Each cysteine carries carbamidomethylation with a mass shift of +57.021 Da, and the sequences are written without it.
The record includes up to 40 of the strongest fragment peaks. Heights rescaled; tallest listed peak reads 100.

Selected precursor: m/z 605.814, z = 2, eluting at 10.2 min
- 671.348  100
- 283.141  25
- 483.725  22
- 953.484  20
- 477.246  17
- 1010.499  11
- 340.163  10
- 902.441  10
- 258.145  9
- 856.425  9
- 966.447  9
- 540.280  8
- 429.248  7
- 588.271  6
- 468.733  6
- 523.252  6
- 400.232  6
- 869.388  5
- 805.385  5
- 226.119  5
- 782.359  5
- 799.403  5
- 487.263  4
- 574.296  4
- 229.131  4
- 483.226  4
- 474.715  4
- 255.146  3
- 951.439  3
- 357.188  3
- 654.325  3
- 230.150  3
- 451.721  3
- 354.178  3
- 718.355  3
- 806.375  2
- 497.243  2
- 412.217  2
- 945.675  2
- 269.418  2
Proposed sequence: K(lac)GPGQPSSPQR
Probability: 90%
Other possibilities: none in contention
Molecular formula: C50H83N17O18
Share of listed intensity explained: 71%
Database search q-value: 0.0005
Ion assignments:
226.119 → int. QP
230.150 → a2
258.145 → b2
283.141 → int. PGQ
340.163 → int. GPGQ
400.232 → y3
412.217 → b4
468.733 → y9-NH3²⁺
477.246 → y9²⁺
487.263 → y4
497.243 → y10-NH3²⁺
523.252 → b5-NH3
540.280 → b5
574.296 → y5
654.325 → y6-NH3
671.348 → y6
799.403 → y7
856.425 → y8
953.484 → y9
1010.499 → y10

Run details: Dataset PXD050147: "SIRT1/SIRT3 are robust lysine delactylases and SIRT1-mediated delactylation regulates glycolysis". Derived from Homo sapiens. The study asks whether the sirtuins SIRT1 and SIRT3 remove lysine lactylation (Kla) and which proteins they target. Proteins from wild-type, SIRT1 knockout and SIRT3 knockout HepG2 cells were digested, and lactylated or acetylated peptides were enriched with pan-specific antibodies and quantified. Experimental condition: strain: HepG2; material: cells; health: hepatoblastoma; genotype: wild type; extract: lysine lactylation peptide enrichment (pan anti-Kla). Proteolysis was carried out with trypsin. The instrument in this experiment was Q Exactive HF; ions were fragmented by HCD.